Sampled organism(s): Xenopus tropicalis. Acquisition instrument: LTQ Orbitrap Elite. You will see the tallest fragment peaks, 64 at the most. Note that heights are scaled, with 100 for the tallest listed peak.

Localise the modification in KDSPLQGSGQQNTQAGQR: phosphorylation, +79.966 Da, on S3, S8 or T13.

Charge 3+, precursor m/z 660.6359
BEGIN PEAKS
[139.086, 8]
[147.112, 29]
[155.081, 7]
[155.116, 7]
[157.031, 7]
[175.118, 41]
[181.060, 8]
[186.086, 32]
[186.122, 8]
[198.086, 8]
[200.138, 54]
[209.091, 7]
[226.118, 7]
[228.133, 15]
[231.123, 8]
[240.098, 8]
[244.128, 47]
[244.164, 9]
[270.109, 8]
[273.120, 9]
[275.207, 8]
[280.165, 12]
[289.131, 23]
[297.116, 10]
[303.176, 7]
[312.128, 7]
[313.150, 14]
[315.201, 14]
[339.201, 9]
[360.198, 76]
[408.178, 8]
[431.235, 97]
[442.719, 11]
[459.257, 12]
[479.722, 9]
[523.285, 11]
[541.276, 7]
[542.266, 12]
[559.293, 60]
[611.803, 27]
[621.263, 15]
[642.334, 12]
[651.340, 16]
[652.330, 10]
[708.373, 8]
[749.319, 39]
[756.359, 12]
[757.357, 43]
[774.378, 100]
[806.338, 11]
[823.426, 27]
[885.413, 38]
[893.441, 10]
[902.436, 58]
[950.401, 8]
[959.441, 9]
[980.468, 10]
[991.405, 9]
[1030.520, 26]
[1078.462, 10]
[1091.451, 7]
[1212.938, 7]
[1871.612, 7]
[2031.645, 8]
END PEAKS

Judged by b(5) at 621.263, b(6) at 749.319 and b(7) at 806.338, the fit is to S3 and not to S8. The observation of b(6) at 749.319, y(7) at 774.378 and y(8) at 902.436 is consistent with S3 and inconsistent with T13. Site = S3; peptide = KDS(ph)PLQGSGQQNTQAGQR.

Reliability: 99%
Fragment matches:
175.118	y(1)
186.086	internal QG
226.118	b(2)-H2O
244.128	b(2)
273.120	internal QGS
303.176	y(2)
313.150	b(3)-H3PO4
339.201	internal PLQ
360.198	y(3)
431.235	y(4)
442.719	y(8)-H2O^2
523.285	b(5)-H3PO4
542.266	y(5)-NH3
559.293	y(5)
611.803	b(12)-H3PO4^2
621.263	b(5)
642.334	y(6)-H2O
651.340	b(6)-H3PO4
708.373	b(7)-H3PO4
749.319	b(6)
756.359	y(7)-H2O
757.357	y(7)-NH3
774.378	y(7)
806.338	b(7)
885.413	y(8)-NH3
902.436	y(8)
950.401	b(9)
980.468	b(10)-H3PO4
1078.462	b(10)